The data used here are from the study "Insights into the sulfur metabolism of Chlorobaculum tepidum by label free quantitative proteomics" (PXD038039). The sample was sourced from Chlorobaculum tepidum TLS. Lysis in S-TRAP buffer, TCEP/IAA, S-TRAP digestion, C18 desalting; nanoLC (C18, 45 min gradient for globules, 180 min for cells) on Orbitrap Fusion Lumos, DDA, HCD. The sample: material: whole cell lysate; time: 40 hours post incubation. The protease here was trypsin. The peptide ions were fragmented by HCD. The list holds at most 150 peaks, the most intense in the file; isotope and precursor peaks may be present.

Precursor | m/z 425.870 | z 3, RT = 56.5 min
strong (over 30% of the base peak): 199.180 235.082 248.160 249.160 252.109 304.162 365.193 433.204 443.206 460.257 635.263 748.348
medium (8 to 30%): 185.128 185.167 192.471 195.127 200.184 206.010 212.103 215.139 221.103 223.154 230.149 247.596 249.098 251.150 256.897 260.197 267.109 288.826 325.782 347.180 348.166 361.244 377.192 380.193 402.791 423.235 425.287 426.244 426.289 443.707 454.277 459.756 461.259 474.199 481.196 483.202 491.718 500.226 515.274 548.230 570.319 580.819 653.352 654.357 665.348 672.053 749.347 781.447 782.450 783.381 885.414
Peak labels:
| m/z | ion |
|---|---|
| 249.160 | a2 |
| 304.162 | y2 |
| 365.193 | int. LNH |
| 433.204 | y3 |
| 443.206 | y7(2+) |
| 443.707 | y7(2+) 13C |
| 491.718 | y8-NH3(2+) |
| 500.226 | y8(2+) |
| 548.230 | y4 |
| 635.263 | y5 |
| 748.348 | y6 |
| 749.347 | y6 13C |
| 885.414 | y7 |
Candidates:
  YLNHLSDEER, very strong
Modifications: none
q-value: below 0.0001
Protein: HPr kinase/phosphorylase (hprK, Q8KBZ7)
Protein positions: 77-86
Stretches of unproven order: Y1-L2, E9-R10